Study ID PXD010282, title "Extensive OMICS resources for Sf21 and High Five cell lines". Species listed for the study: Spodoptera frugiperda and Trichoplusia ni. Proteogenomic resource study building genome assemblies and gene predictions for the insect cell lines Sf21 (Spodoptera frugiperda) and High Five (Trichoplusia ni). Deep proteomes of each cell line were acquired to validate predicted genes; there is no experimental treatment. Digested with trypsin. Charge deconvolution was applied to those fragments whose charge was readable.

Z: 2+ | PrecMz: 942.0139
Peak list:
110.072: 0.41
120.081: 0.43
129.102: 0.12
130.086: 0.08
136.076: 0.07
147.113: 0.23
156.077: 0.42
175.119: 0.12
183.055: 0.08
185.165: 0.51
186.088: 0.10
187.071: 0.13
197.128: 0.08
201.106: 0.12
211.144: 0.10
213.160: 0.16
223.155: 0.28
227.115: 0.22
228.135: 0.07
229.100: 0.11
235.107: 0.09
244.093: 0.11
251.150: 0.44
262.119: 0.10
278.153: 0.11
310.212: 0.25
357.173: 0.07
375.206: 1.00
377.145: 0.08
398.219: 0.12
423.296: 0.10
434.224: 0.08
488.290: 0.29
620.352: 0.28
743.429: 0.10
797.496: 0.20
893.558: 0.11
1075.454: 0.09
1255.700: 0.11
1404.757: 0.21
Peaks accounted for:
147.11  y1
278.15  y2
375.21  y3
488.29  y4
797.50  y7
1255.70  y11
213.16  b2
129.10  y1-H2O
130.09  y1-NH3
893.56  y8-NH3
185.17  a2
228.14  IGG internal
244.09  GGE internal
310.21  PLV internal
423.30  LPLV internal
Proposed sequence: VIGGETATEDLPLVIPMK (probable)
Modified residues: none; Calculated monoisotopic mass: 1882.0122 Da